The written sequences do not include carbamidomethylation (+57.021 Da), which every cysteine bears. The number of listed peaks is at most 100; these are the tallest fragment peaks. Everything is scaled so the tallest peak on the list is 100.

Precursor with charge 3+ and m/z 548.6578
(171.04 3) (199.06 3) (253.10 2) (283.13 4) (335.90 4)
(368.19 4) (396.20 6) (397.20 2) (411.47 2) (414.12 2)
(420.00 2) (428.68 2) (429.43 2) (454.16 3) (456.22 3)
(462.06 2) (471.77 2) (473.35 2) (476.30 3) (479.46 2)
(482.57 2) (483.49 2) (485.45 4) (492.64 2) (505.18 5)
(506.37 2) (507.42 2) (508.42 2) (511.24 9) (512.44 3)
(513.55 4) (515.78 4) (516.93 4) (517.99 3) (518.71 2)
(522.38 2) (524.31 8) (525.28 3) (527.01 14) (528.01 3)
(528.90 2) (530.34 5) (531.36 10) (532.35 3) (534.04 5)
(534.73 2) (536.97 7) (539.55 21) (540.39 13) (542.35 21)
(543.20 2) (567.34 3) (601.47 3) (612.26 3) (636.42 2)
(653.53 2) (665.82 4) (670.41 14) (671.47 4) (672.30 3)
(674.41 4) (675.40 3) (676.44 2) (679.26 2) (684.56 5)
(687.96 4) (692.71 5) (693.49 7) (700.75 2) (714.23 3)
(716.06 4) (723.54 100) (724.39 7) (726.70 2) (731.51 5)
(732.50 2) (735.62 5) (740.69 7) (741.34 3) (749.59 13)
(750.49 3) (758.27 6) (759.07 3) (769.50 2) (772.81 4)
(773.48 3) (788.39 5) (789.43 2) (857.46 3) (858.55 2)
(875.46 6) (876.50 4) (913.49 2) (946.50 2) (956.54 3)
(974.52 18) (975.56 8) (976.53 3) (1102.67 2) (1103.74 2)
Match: LRIQYGGSVKPANIK
Est. probability: 99%
Modified residues: none
Calculated monoisotopic mass: 1642.9519 Da
Error: -0.2 ppm
Share of listed intensity explained: 25%
Bond coverage: 9 of 14
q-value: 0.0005
Protein: Triosephosphate isomerase (tpiA, P27876)
Residues: 206-220
Measured neutral mass: 1642.952 Da
Order not shown by the fragments: L1-R2, I3-Q4, P11-I14
Ions assigned:
b2-NH3+ 253.10
b4+ or y14+++ 511.24
y5-H2O+ 524.31
y5+ 542.35
y5+ iso1 543.20
y11++ 567.34
y6+ 670.41
y6+ iso1 671.47
b5+ 674.41
y13++ 687.96
b14++ 749.59
y7+ 769.50
b7+ 788.39
b7+ iso1 789.43
b8+ 875.46
b8+ iso1 876.50
y9+ 913.49
b9+ 974.52
b9+ iso1 975.56
b10+ 1102.67
b10+ iso1 1103.74

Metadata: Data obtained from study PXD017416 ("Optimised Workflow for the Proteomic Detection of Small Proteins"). This sample is of Bacillus subtilis subsp. subtilis str. 168 origin. Sample conditions: strain: 168 trp+; material: cells; extract: Lys-C digest; method: LTQ Orbitrap Elite, CID. Tandem mass spectra were obtained by CID. Expect fragment mass errors of up to 0.5 m/z.